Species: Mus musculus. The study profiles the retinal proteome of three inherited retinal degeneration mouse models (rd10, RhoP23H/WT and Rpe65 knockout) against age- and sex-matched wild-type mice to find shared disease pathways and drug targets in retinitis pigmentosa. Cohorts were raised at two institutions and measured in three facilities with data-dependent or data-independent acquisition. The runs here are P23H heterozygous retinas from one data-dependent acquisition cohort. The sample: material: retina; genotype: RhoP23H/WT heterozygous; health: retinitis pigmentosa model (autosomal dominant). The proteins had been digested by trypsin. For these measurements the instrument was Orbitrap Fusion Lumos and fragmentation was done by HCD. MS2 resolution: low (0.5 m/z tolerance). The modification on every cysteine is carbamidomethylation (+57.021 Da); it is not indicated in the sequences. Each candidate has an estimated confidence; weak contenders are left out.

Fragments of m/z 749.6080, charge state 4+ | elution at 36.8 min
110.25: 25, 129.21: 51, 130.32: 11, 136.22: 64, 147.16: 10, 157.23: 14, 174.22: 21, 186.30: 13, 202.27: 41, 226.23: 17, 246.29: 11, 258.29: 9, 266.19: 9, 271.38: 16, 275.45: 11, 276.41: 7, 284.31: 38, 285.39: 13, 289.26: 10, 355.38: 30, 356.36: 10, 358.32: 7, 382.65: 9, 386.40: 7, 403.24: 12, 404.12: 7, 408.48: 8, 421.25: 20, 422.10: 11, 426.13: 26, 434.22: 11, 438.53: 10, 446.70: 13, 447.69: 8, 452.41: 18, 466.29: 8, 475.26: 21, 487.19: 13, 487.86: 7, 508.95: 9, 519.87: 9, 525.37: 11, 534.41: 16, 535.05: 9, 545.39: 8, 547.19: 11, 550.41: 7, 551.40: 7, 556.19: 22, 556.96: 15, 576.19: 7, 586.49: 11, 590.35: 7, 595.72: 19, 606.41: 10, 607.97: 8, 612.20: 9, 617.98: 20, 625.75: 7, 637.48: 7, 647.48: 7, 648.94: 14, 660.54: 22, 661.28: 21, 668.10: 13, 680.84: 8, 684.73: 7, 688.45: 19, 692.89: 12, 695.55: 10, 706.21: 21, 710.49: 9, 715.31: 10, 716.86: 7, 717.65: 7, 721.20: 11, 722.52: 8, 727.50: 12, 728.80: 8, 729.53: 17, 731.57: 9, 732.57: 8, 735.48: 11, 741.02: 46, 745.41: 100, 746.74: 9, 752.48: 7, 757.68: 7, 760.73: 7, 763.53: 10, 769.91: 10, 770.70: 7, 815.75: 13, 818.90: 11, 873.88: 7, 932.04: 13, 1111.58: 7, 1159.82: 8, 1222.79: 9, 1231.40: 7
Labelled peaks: 147.16 [y1], 284.31 [y2], 421.25 [y3], 534.41 [y4], 763.53 [y6], 1111.58 [y9], 202.27 [b2], 289.26 [b3], 452.41 [b4], 551.40 [b5], 688.45 [b6], 745.41 [b7], 508.95 [b10²⁺], 1231.40 [b24²⁺], 129.21 [y1-H2O], 174.22 [a2], 110.25 [immonium H], 136.22 [immonium Y]
Peptide: NSSYVHGGVDASGKPQEAVYGQNDIHHK with an M+1 precursor
How sure: less likely, 35%
Alternatives: NSSYVHGGVDASGKPQEAVYGQ(deam)NDIHHK, less likely, 25%; NSSYVHGGVDASGKPQEAVYGQN(deam)DIHHK, less likely, 20%; anything else, less likely, 20%
Source protein: Ras GTPase-activating protein-binding protein 2 (G3bp2, P97379); Protein positions: 37-64; Organism: Mus musculus